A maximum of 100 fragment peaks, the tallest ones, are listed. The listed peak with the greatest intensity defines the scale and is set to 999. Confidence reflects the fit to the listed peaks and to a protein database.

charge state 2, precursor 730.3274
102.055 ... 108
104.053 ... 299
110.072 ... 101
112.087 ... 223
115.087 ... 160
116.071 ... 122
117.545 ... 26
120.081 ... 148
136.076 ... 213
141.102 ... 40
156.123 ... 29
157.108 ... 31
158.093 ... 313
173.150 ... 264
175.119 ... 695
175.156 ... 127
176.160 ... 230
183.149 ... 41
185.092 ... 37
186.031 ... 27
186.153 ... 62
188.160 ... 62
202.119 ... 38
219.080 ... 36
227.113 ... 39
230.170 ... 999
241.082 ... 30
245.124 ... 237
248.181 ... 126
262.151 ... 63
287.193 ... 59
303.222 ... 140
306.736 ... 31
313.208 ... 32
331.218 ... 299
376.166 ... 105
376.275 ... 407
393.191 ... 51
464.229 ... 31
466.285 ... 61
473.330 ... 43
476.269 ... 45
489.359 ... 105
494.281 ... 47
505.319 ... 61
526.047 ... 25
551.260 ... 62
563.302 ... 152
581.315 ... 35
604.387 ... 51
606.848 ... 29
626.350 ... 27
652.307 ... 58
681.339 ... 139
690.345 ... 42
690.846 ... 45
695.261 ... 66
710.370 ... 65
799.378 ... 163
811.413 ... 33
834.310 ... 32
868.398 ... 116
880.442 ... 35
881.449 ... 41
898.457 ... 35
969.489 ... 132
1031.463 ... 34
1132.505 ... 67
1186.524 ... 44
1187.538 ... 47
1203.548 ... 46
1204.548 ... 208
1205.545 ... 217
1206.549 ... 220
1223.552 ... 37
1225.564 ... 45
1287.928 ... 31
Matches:
1. (+229.16)-TYS(+79.97)FTSAMSR: 0.99
Molecular formula: C57[13C]4H96N14[15N]O22PS | Calculated mass: 1458.6417 Da | Precursor mass error: -1.0 ppm | Matched intensity: 57% | Organism: Homo sapiens | Order not fixed by the main ion series: none
Ions assigned: M immonium = 104.053 | R-NH3 immonium = 112.087 | F immonium = 120.081 | Y immonium = 136.076 | y1-H2O+ = 157.108 | y1-NH3+ = 158.093 | y1+ = 175.119 | int. MS = 219.080 | intact tag = 230.170 | y2-NH3+ = 245.124 | y2+ = 262.151 | a1+ = 303.222 | b1+ = 331.218 | y3-NH3+ = 376.166 | y3+ = 393.191 | y4+ = 464.229 | a2+ = 466.285 | b2-H2O+ = 476.269 | b2+ = 494.281 | y5+ = 551.260 | b3-H3PO4+ = 563.302 | y6+ = 652.307 | precursor-H3PO4++ = 681.339 | b4-H3PO4+ = 710.370 | y7+ = 799.378 | b5-H3PO4+ = 811.413 | y8-H3PO4+ = 868.398 | b6-H3PO4+ = 898.457 | b7-H3PO4+ = 969.489 | y9-H3PO4+ = 1031.463

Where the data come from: Sample from Homo sapiens. The study examines how estrogen signaling in breast cancer cells acts upstream and downstream of mTORC1 by comparing phosphoproteomes of cells treated with estrogen alone or with estrogen plus the mTOR inhibitor rapamycin. The samples were TMT-labelled and pooled, and each run holds all conditions mixed. Recorded for this sample: strain: MCF-7; material: cells; mixed conditions: estrogen; estrogen plus rapamycin. MS/MS acquired on Q Exactive.